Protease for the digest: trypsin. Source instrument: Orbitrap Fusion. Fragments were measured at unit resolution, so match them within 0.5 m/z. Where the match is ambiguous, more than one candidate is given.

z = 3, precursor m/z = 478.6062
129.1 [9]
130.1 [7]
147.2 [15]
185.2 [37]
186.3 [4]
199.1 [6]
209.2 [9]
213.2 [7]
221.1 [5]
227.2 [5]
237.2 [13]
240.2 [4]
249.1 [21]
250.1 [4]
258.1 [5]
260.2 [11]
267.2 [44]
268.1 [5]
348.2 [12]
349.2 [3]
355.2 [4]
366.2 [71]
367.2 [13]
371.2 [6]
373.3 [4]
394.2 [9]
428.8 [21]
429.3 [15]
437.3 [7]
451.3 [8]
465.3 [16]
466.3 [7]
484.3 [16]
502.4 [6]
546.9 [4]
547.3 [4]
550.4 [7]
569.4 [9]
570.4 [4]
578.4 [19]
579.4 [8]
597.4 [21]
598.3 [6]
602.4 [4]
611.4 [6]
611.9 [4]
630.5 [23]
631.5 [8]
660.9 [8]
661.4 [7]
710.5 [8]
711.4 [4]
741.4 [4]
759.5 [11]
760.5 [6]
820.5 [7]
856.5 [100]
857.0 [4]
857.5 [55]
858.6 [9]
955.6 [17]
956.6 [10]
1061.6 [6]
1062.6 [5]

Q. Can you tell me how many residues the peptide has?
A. 13 amino acid residues.

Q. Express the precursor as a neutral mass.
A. The value is 1432.797 Da, the product of (m/z − 1.00728) and 3.

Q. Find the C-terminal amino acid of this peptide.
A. Residue: lysine (K).

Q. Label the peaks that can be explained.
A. 147.2 y1 +K | 260.2 y2 +I | 373.3 y3 +I | 502.4 y4 +E | 630.5 y6 +GA | 759.5 y7 +E | 856.5 y8 +P | 428.8 y8 2+ | 955.6 y9 +V | 546.9 y10 2+ +H | 611.4 y11 2+ +E | 660.9 y12 2+ +V | 213.2 b2 +LV | 240.2 b4 2+ +EH | 578.4 b5 +V | 1061.6 b10 | 129.1 y1-H2O | 484.3 y4-H2O | 741.4 y7-H2O | 602.4 y11-H2O 2+ | 185.2 a2 | 451.3 a4 | 550.4 a5 | 579.4 b5 13C | 631.5 y6 13C | 760.5 y7 13C | 956.6 y9 13C | 1062.6 b10 13C

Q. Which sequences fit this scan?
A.
* LVEHVPEGAEIIK - 99%

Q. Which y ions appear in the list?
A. y1, y2, y3, y4, y6, y7, y8, y9, y10, y11 and y12.

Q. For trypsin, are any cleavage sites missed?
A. No missed cleavages.

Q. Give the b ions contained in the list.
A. b2, b4, b5 and b10.